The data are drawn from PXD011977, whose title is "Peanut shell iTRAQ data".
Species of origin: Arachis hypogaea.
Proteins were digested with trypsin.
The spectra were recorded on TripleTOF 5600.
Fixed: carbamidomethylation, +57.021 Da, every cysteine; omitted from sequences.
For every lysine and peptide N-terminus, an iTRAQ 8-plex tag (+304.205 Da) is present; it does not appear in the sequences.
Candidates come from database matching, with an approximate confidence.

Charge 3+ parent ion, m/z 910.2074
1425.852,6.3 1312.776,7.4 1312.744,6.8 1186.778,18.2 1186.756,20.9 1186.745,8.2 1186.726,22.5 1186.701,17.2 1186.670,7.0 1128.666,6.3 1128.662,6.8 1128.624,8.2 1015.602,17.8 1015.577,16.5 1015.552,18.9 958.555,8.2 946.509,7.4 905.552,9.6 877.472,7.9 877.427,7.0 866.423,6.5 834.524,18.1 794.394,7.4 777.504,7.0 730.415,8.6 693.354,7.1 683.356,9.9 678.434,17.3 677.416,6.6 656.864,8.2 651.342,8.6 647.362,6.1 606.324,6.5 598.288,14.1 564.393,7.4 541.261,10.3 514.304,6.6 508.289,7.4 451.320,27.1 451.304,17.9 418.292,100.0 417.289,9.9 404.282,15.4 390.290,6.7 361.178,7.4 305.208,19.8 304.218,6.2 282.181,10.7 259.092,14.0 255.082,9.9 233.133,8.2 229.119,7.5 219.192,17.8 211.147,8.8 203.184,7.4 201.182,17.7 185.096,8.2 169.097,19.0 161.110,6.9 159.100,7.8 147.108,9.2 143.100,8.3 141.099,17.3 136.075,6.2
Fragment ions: 451.320 y1 +K, 564.393 y2 +I, 678.434 y3 +N, 777.504 y4 +V, 834.524 y5 +G, 905.552 y6 +A, 1186.745 y9 +PAL, 418.292 b1 +I, 958.555 b7, 1015.577 b8 +G, 1128.662 b9 +L, 1312.744 b11-H2O, 1425.852 b12-H2O, 282.181 PAL internal, 541.261 PAGSLD internal, 305.208 intact tag
What it could be:
1) IPAGSLDGLTTIVPALAGVNIK - highly likely
PTMs: only the fixed ones
Organism: Arachis hypogaea
Order taken from the database: P2-D7, T10-V13, P14-L16